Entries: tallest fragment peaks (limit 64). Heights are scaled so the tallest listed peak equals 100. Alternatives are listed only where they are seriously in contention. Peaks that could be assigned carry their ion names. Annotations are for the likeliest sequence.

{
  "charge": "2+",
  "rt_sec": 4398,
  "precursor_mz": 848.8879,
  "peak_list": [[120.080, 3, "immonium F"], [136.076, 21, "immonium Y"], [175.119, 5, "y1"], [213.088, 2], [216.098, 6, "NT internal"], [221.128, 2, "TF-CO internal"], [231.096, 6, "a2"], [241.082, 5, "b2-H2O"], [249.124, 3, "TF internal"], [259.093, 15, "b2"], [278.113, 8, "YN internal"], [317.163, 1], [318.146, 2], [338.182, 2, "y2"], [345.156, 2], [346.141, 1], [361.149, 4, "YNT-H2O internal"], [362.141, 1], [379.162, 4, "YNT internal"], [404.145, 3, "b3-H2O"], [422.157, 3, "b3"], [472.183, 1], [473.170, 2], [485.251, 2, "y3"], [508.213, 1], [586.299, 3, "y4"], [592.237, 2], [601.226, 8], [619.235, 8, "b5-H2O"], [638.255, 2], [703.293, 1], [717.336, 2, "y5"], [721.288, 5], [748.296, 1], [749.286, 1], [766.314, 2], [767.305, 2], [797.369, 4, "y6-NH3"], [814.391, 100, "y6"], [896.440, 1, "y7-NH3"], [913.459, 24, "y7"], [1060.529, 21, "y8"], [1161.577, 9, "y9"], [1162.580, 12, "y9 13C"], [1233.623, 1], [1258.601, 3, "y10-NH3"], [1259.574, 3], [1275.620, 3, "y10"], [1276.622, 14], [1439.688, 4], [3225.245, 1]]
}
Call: EEYNTFVPMTFYR [very high, 99%]
Mods: none | Chemical formula: C79H109N17O23S | Calculated mass: 1695.7603 Da | Precursor error: +0.6 ppm | Cleavages seen: 11 of 12 | Protein: Aminotransferase class V domain-containing protein (SMACR_07302, A0A8S8ZNT8) | Position in protein: 418-430 | Precursor neutral mass: 1695.761 Da

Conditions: organism=Sordaria macrospora. Conditions of this sample: strain: R19027 (wild type); genotype: wild type; genome: PRJNA391581; material: mycelium; time: 7 days; medium: BMM liquid medium; method: trypsin digestion, pH 8. Digestion of the proteins employed trypsin.